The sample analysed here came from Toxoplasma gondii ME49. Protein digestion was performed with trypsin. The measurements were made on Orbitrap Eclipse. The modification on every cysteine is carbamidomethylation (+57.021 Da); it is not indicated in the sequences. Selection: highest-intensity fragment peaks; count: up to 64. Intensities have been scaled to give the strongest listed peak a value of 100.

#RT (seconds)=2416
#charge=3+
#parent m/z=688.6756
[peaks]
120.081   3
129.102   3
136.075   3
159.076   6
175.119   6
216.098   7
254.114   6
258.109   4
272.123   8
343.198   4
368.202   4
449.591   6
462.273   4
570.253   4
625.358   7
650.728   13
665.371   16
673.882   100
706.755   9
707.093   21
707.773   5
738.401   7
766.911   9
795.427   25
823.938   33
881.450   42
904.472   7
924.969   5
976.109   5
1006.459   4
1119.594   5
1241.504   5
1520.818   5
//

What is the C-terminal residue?
It is arginine (R).

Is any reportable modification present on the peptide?
Negative.

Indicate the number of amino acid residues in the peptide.
21 residues long.

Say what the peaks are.
159.076 = b2; 175.119 = y1; 216.098 = b3; 462.273 = y8++; 625.358 = y11++; 665.371 = y12-NH3++; 673.882 = y12++; 738.401 = y13++; 766.911 = y14++; 795.427 = y15++; 823.938 = y16++; 881.450 = y17++; 924.969 = y18++

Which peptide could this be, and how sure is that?
TGGSDGGGEPPQTPRPSLPTR
How sure: near certain, 99%

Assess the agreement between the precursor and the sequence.
The expected m/z is 688.6750, making the error +0.9 ppm.

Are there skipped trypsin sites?
Missed cleavages: none.

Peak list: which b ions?
b2 and b3.